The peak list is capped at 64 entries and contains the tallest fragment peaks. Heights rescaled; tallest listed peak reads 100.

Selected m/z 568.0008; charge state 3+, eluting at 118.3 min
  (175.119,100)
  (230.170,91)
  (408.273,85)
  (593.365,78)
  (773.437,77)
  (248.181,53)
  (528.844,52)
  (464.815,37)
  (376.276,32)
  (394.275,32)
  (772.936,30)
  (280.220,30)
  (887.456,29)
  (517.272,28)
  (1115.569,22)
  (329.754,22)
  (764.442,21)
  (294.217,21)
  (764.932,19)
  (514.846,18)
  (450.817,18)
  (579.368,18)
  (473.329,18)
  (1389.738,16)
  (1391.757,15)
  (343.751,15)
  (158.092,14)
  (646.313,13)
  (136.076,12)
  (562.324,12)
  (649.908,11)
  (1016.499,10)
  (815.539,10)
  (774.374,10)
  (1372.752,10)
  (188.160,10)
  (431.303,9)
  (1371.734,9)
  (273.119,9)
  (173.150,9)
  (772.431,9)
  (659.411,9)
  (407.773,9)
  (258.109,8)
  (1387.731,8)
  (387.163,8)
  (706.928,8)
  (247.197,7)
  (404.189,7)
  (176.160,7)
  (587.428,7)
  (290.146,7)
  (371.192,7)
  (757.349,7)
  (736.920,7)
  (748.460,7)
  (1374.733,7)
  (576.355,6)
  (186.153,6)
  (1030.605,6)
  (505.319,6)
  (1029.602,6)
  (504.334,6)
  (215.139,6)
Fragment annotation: 175.119: y1, 230.170: tag ion, 408.273: b3^2+, 593.365: b6^2+, 528.844: b5^2+, 464.815: b4^2+, 887.456: y7, 517.272: y4, 1115.569: y9, 764.442: b9^2+, 294.217: b1^2+, 343.751: b2^2+, 158.092: y1-NH3, 646.313: y5, 562.324: precursor-NH3^3+, 649.908: b7^2+, 1016.499: y8, 815.539: b3, 774.374: y6, 273.119: y2-NH3, 258.109: int. QE, 387.163: y3-NH3, 706.928: b8^2+, 404.189: y3, 587.428: b1, 290.146: y2, 371.192: int. ELQ, 757.349: y6-NH3
Call: (+229.16)-K(+229.16)VELQELNDR (firm)
PTMs: a TMT 6/10/11-plex tag on the N-terminus and a TMT 6/10/11-plex tag on K1 | Formula: C68[13C]8H130N18[15N]2O23 | Theoretical neutral mass: 1700.9827 Da | Precursor mass error: -1.2 ppm | Intensity explained: 56%

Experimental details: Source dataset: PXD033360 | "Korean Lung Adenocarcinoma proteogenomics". Sample from Homo sapiens. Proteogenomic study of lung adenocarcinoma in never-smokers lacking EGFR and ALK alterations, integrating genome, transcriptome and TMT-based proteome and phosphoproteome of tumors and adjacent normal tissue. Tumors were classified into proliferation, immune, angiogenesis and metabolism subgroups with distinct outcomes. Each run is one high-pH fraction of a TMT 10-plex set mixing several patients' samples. Recorded for this sample: material: lung tissue; clinical group: never-smoker lung adenocarcinoma without EGFR or ALK alteration; extract: tryptic peptides, high-pH reversed-phase fraction, global proteome; fraction: 18. Protein digestion was performed with trypsin. Peptides were fragmented with HCD and the spectra were recorded on Q Exactive.